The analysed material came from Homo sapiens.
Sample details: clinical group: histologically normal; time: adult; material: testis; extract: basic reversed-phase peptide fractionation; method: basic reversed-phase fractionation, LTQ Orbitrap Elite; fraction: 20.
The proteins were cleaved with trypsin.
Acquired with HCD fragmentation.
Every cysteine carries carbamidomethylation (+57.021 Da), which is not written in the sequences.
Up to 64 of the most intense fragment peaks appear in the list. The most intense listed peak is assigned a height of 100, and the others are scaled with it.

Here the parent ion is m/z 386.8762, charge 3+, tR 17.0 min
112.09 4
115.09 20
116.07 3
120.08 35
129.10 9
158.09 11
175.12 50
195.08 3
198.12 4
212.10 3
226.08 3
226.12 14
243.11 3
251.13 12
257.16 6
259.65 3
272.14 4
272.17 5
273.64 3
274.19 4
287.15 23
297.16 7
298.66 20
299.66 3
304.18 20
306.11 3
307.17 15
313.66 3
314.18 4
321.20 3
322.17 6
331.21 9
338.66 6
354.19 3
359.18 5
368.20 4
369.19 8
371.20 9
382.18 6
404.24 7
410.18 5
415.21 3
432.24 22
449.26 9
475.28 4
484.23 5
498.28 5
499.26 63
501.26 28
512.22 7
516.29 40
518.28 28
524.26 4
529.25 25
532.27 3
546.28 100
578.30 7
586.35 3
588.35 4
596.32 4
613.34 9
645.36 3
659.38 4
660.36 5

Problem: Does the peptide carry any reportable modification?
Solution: No, none to report.

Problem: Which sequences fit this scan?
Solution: FRQNPQGGVR (99%)

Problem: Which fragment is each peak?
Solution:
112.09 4 immonium R-NH3
115.09 20 n/a
116.07 3 n/a
120.08 35 immonium F
129.10 9 n/a
158.09 11 y1-NH3
175.12 50 y1
195.08 3 n/a
198.12 4 int. PQ-CO
212.10 3 int. NP
226.08 3 n/a
226.12 14 int. PQ
243.11 3 int. QN
251.13 12 n/a
257.16 6 y2-NH3
259.65 3 n/a
272.14 4 n/a
272.17 5 n/a
273.64 3 b4++
274.19 4 y2
287.15 23 b2-NH3
297.16 7 n/a
298.66 20 y6-NH3++
299.66 3 n/a
304.18 20 b2
306.11 3 n/a
307.17 15 y6++
313.66 3 b5-NH3++
314.18 4 y3-NH3
321.20 3 n/a
322.17 6 b5++
331.21 9 y3
338.66 6 n/a
354.19 3 n/a
359.18 5 n/a
368.20 4 n/a
369.19 8 n/a
371.20 9 y4-NH3
382.18 6 n/a
404.24 7 a3
410.18 5 n/a
415.21 3 b3-NH3
432.24 22 b3
449.26 9 n/a
475.28 4 n/a
484.23 5 n/a
498.28 5 n/a
499.26 63 y5-NH3
501.26 28 n/a
512.22 7 n/a
516.29 40 y5
518.28 28 a4
524.26 4 n/a
529.25 25 b4-NH3
532.27 3 n/a
546.28 100 b4
578.30 7 n/a
586.35 3 n/a
588.35 4 n/a
596.32 4 y6-NH3
613.34 9 y6
645.36 3 n/a
659.38 4 n/a
660.36 5 n/a

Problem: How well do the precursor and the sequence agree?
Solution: m/z (calc) = 386.8757; error = +1.2 ppm.

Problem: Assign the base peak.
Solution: The peak at m/z 546.28 is assigned to b4, which represents the first 4 residues (FRQN), charge 1+.

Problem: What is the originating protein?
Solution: Acrosin (ACR, P10323), residues 33 to 42.

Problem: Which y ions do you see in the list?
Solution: y1, y2, y3, y5 and y6.